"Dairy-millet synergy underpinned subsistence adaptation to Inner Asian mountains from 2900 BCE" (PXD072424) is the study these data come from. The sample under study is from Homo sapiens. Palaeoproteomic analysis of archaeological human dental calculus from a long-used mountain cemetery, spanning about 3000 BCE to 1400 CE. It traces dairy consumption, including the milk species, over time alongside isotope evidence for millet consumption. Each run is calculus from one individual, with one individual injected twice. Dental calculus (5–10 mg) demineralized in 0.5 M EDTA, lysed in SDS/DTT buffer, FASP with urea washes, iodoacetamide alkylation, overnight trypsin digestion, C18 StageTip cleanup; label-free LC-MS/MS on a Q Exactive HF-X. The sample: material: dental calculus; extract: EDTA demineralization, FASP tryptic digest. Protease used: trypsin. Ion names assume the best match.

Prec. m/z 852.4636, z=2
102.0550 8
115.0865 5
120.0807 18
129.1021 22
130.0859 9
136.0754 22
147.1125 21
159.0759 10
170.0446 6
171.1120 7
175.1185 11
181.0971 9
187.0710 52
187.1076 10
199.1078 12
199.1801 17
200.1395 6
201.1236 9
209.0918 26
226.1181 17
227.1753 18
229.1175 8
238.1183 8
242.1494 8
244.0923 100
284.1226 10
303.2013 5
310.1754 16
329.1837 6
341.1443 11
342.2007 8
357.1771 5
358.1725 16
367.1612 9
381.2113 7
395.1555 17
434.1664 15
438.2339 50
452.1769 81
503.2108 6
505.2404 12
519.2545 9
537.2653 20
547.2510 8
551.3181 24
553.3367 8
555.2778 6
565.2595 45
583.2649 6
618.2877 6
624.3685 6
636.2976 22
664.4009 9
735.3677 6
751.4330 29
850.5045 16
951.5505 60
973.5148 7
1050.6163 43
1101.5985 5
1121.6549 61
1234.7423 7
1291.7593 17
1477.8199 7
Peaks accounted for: 147.11 (y1), 310.18 (y2), 381.21 (y3), 438.23 (y4), 551.32 (y5), 664.40 (y6), 751.43 (y7), 850.50 (y8), 951.55 (y9), 1050.62 (y10), 1121.65 (y11), 1234.74 (y12), 1291.76 (y13), 1477.82 (y15), 284.12 (b3), 583.26 (b6), 129.10 (y1-H2O), 130.09 (y1-NH3), 209.09 (b2-H2O), 395.16 (b4-H2O), 452.18 (b5-H2O), 565.26 (b6-H2O), 636.30 (b7-H2O), 735.37 (b8-H2O), 102.06 (a1), 199.11 (a2), 555.28 (a6), 159.08 (internal-GE-CO), 171.11 (internal-GL), 187.07 (internal-GE), 187.11 (internal-VS), 199.18 (internal-LI-CO), 201.12 (internal-VT), 227.18 (internal-LI), 242.15 (internal-GLA), 244.09 (internal-GEG), 341.14 (internal-PGEG), 357.18 (internal-GEGL), 136.08 (Y immonium)
Sequence: EPGEGLAVTVSLIGAYK
Certainty: 99%
Also possible: nothing close
Mods: none
Chemical formula: C77H126N18O25
Calculated mass: 1702.9142 Da
Mass error: -0.9 ppm
Bond coverage: 15 of 16
Organism: Homo sapiens
Stretches of unproven order: E1-P2